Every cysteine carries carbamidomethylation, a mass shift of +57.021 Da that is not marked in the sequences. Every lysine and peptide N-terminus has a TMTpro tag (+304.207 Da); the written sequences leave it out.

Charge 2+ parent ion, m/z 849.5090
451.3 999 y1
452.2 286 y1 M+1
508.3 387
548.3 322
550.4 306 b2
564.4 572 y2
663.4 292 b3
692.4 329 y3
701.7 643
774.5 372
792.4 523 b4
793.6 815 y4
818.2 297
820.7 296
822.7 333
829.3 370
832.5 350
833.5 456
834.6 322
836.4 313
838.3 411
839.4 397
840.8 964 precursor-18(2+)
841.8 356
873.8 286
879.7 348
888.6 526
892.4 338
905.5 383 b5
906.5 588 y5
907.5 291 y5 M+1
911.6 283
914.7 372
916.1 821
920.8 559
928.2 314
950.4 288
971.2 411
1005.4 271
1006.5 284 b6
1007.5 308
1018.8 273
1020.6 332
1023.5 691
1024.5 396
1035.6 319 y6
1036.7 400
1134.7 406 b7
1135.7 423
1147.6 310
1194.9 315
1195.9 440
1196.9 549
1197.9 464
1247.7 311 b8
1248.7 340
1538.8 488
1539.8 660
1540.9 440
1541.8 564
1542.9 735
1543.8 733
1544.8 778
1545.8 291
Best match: MNIELTQLK
Certainty: 99%
Elemental formula: C63[13C]14H134N14[15N]4O21S
Calculated monoisotopic mass: 1697.0043 Da
Explained intensity: 27%
Protein: Intermembrane lipid transfer protein VPS13C (VPS13C, Q709C8)
Residues: 1807-1815
Taxon: Homo sapiens

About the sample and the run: Source organism: Homo sapiens. Sample conditions: strain: HEK293A; material: cells; extract: streptavidin pulldown of biotinylated proteins; multiplexed conditions: Galphaq(Q209L)-TurboID, Galphaq(wild type)-TurboID, TurboID-CaaX control. Proteins were digested with trypsin. Instrument used: Orbitrap Fusion. Fragmentation used: CID. Expect fragment mass errors of up to 0.5 m/z.